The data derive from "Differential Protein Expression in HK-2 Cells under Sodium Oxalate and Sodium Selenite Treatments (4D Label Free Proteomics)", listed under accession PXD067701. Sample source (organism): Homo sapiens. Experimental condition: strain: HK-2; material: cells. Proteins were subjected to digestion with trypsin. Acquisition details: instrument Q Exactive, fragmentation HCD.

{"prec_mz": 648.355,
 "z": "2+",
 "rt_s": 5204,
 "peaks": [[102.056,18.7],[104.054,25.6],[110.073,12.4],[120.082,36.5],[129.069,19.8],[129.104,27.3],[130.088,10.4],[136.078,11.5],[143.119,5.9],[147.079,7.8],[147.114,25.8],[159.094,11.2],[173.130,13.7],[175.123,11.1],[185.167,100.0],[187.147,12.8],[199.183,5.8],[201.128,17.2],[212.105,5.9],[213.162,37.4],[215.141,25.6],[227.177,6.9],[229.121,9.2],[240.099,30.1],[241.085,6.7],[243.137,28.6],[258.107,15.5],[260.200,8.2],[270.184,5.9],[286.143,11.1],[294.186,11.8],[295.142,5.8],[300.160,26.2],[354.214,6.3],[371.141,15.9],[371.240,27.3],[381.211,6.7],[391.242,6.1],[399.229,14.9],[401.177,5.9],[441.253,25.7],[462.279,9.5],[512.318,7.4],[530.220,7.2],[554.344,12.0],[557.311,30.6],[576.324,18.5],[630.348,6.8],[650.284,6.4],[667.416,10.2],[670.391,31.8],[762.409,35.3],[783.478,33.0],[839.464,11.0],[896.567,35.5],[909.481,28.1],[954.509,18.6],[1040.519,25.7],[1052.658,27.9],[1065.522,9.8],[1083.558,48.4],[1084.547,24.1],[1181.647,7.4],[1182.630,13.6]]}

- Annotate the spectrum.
  147.11 -> y1, 294.19 -> y2, 441.25 -> y3, 554.34 -> y4, 667.42 -> y5, 839.46 -> y7, 954.51 -> y8, 1083.56 -> y9, 1182.63 -> y10, 213.16 -> b2, 129.10 -> y1-H2O, 130.09 -> y1-NH3, 1065.52 -> y9-H2O, 185.17 -> a2, 286.14 -> internal GDI, 399.23 -> internal GDII, 102.06 -> imm E, 120.08 -> imm F

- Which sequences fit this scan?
  IVEDGDIIFFK
Posterior probability: 0.99